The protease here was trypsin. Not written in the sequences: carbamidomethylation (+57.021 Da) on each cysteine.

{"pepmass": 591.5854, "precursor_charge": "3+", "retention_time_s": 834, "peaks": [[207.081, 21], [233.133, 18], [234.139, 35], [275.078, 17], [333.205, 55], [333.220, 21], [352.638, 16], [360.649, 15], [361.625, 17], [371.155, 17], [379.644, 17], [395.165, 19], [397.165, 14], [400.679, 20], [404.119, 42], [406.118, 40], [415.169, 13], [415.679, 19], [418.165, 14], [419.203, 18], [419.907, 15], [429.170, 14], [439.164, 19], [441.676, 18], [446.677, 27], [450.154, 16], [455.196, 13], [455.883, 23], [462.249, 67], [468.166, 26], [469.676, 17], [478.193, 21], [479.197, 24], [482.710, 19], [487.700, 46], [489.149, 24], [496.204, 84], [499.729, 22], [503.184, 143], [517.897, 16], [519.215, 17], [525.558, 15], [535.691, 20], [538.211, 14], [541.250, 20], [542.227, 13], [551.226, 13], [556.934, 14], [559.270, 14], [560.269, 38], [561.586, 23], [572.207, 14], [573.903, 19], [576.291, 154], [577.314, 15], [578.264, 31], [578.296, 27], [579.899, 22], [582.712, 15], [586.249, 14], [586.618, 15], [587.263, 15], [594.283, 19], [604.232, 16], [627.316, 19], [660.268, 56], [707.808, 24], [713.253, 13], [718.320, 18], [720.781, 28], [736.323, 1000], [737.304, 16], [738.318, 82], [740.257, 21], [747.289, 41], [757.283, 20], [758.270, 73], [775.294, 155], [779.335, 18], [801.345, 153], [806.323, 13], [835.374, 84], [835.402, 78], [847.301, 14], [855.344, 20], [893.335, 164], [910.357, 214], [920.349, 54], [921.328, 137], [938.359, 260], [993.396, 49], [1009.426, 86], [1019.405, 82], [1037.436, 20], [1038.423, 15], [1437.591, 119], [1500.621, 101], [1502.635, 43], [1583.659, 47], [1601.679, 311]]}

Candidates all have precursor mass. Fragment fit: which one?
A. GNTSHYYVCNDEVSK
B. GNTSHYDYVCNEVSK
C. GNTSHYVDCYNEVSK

Answer: B
In terms of matched b and y ions, the counts are 7 for A, 14 for B and 8 for C.

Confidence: very strong
Ions assigned: 234.139 -> y2, 275.078 -> int. CN, 333.205 -> y3, 379.644 -> b7-NH3++, 404.119 -> int. CNE, 462.249 -> y4, 469.676 -> b8++, 479.197 -> b5-H2O, 499.729 -> y8++, 503.184 -> int. SHYD, 519.215 -> b9++, 559.270 -> y5-NH3, 576.291 -> y5, 660.268 -> b6, 718.320 -> y6-H2O, 720.781 -> b12++, 736.323 -> y6, 757.283 -> b7-H2O, 758.270 -> b7-NH3, 775.294 -> b7, 801.345 -> y13++, 835.402 -> y7, 910.357 -> a8, 920.349 -> b8-H2O, 921.328 -> b8-NH3, 938.359 -> b8, 1009.426 -> a9, 1019.405 -> b9-H2O, 1037.436 -> b9, 1500.621 -> y12, 1583.659 -> y13-H2O, 1601.679 -> y13